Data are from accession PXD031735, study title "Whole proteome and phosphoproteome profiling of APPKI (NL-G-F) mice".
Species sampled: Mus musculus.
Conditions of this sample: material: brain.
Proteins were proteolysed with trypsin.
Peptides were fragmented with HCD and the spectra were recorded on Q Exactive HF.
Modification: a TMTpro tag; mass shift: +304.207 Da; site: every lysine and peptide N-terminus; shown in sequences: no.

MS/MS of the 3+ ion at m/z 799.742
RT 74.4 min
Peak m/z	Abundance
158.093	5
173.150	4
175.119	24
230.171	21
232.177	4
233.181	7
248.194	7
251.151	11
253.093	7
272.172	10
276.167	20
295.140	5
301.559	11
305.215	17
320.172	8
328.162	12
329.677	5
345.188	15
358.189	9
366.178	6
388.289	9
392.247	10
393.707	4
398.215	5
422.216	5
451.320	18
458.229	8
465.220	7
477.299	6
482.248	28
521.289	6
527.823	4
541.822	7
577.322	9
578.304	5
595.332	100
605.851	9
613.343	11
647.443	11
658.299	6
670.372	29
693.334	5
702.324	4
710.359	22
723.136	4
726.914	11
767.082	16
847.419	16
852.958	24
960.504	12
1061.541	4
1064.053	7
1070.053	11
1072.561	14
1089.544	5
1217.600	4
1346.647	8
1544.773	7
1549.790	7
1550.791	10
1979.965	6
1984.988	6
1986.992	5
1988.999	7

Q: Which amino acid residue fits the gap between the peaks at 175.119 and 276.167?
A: That is a gap of 101.048, so it matches threonine (T) (residue mass 101.048).

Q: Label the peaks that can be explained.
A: y(1) 175.119, y(2) 276.167, y(10)^2 658.299, b(1) 392.247, b(3)^2 477.299, b(4)^2 541.822, b(5)^2 605.851, b(6)^2 670.372, b(7)^2 726.914, b(9)^2 852.958, y(1)-NH3 158.093, y(3)-H3PO4 345.188, y(4)-H3PO4 482.248, y(5)-H3PO4 595.332, y(6)-H3PO4 710.359, y(7)-H3PO4 847.419, y(8)-H3PO4 960.504, y(9)-H3PO4 1089.544, y(10)-H3PO4 1217.600, y(11)-H3PO4 1346.647, p-H3PO4^3 767.082, internal-LH 251.151, internal-HD 253.093, internal-LHD 366.178, tag ion 305.215

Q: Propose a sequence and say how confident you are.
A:
#1 SKEEQELHDIHS[Phospho]TR, 0.95

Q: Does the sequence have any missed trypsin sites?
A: 1; cleavage was missed after K2.

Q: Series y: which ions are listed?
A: y1, y2 and y10.

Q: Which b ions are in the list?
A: b1, b3, b4, b5, b6, b7 and b9.

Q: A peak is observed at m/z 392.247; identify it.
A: Identity of m/z 392.247: b(1) - the first residue (S), charge 1+.